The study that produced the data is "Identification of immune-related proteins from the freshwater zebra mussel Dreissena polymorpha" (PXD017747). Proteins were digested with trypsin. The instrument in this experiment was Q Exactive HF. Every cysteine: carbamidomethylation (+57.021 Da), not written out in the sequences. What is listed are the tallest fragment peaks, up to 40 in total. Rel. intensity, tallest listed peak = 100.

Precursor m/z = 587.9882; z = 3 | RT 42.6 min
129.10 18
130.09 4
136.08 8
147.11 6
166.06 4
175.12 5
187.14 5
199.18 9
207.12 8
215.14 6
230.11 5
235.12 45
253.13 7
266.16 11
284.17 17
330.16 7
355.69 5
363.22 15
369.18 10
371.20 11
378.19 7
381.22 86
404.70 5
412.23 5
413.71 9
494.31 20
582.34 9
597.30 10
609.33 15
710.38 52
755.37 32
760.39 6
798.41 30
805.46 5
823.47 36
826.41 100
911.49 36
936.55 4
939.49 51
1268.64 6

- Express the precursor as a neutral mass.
  The neutral mass is 1760.943 Da, from (m/z − 1.00728) × 3.

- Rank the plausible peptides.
  VRDPETGAIITDIPHK (0.99)

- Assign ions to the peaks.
  129.10: y1-H2O, 130.09: y1-NH3, 147.11: y1, 187.14: int. IT-CO, 207.12: int. PH-CO, 215.14: int. IT, 230.11: int. TGA, 235.12: int. PH, 266.16: y2-H2O, 284.17: y2, 330.16: int. ITD, 355.69: y6++, 363.22: y3-H2O, 369.18: b7-H2O++, 371.20: b3, 378.19: b7++, 381.22: y3, 404.70: b8-H2O++, 412.23: y7++, 413.71: b8++, 494.31: y4, 597.30: b5, 609.33: y5, 710.38: y6, 755.37: b7, 798.41: a8, 805.46: y7-H2O, 823.47: y7, 826.41: b8, 911.49: a9, 936.55: y8, 939.49: b9, 1268.64: b12

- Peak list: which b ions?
  b3, b5, b7, b8, b9 and b12.